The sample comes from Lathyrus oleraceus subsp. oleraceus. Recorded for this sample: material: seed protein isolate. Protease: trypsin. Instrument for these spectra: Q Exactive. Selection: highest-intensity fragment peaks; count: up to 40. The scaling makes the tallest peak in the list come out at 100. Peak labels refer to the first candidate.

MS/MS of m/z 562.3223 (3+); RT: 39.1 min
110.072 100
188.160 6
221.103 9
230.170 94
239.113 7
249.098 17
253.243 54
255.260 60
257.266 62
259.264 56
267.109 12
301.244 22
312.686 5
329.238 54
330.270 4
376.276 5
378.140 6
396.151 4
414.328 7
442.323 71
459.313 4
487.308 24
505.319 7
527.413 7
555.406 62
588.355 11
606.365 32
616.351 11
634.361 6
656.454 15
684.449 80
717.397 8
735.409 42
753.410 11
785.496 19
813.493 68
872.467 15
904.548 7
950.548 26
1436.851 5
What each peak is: 606.365: y3+; 735.409: y4+; 872.467: y5+; 329.238: b1+; 442.323: b2+; 555.406: b3+; 684.449: b4+; 813.493: b5+; 950.548: b6+; 1436.851: b8+; 588.355: y3-H2O+; 717.397: y4-H2O+; 301.244: a1+; 414.328: a2+; 527.413: a3+; 656.454: a4+; 785.496: a5+; 239.113: int. EH-CO; 249.098: int. EH-H2O; 267.109: int. EH; 378.140: int. EEH-H2O; 396.151: int. EEH; 459.313: int. EK(tmt)-CO; 487.308: int. EK(tmt); 616.351: int. EK(tmt)E; 753.410: int. EHEK(tmt); 110.072: immonium H; 230.170: intact tag
Leading candidate: (tmt)-VLLEEHEK(tmt)ET
Confidence: very strong
PTMs: a TMT 6/10/11-plex tag on the N-terminus and a TMT 6/10/11-plex tag on K8 | Elemental formula: C69[13C]8H127N15[15N]2O24 | Precursor mass error: +0.1 ppm | Backbone bonds with an ion: 8 of 9 | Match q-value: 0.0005 | Observed mass: 1683.945 Da | Order taken from the database: E9-T10